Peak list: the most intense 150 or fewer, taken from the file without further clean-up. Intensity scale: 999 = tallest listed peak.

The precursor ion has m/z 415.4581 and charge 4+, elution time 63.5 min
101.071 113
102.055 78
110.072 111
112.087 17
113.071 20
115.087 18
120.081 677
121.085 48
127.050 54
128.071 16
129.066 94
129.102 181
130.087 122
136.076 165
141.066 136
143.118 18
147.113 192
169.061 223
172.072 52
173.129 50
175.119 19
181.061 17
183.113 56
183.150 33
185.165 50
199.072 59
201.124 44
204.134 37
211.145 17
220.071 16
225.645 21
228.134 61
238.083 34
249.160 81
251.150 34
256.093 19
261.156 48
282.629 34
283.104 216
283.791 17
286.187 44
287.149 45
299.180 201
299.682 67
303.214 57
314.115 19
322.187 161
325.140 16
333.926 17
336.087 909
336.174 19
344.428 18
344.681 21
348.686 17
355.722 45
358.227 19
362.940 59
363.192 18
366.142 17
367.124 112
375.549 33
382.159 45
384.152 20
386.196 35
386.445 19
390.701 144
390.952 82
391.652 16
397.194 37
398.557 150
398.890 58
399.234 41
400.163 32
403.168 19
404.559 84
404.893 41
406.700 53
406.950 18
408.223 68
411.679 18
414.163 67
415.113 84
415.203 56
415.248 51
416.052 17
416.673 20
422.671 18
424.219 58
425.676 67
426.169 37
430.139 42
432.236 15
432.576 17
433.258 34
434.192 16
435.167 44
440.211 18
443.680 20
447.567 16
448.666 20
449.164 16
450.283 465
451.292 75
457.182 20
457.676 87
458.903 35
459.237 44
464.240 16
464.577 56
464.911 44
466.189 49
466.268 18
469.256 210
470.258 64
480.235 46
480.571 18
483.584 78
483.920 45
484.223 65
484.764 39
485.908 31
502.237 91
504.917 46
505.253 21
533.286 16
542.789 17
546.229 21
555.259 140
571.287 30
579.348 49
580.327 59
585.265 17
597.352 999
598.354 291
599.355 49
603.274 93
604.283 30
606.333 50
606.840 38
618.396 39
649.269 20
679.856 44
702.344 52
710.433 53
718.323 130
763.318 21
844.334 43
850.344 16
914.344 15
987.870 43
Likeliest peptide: EGNM(ox)SRGNSLFFRK
Match probability: 99%
Mods: oxidation on M4
Mass error: +2.3 ppm
Share of listed intensity explained: 45%
Backbone bonds with an ion: 10 of 13
Protein match: Mitochondrial carrier homolog 2 (MTCH2, Q9Y6C9)
Taxon: Homo sapiens
Observed mass: 1657.803 Da
Order not fixed by the main ion series: E1-N3, G7-N8
Identified fragments: 147.113 y1 +K; 303.214 y2 +R; 450.283 y3 +F; 225.645 y3 2+; 597.352 y4 +F; 299.180 y4 2+; 710.433 y5 +L; 355.722 y5 2+; 399.234 y6 2+ +S; 484.764 y8 2+ +GN; 375.549 y9 3+ +R; 606.333 y10 2+ +S; 404.559 y10 3+; 679.856 y11 2+ +M(ox); 129.102 y1-H2O; 130.087 y1-NH3; 286.187 y2-NH3; 433.258 y3-NH3; 580.327 y4-NH3; 169.061 b2-H2O; 283.104 b3-H2O; 384.152 b4-CH4SO; 430.139 b4-H2O; 366.142 b7-NH3 2+; 844.334 b8-H2O; 422.671 b8-H2O 2+; 466.189 b9-H2O 2+; 102.055 a1; 172.072 GN internal; 173.129 SL-CO internal; 183.113 SL-H2O internal; 201.124 SL internal; 415.203 SRGN internal; 112.087 immonium R-NH3; 120.081 immonium F; 121.085 immonium F isotope; 299.682 y4 2+ isotope; 404.893 y10 3+ isotope; 598.354 y4 isotope; 599.355 y4 2nd isotope; 606.840 y10 2+ isotope

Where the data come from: The sample was prepared from Homo sapiens. Conditions of this sample: method: Q Exactive, LC-MS/MS. The digesting enzyme was trypsin. The technique used to fragment the peptides was HCD.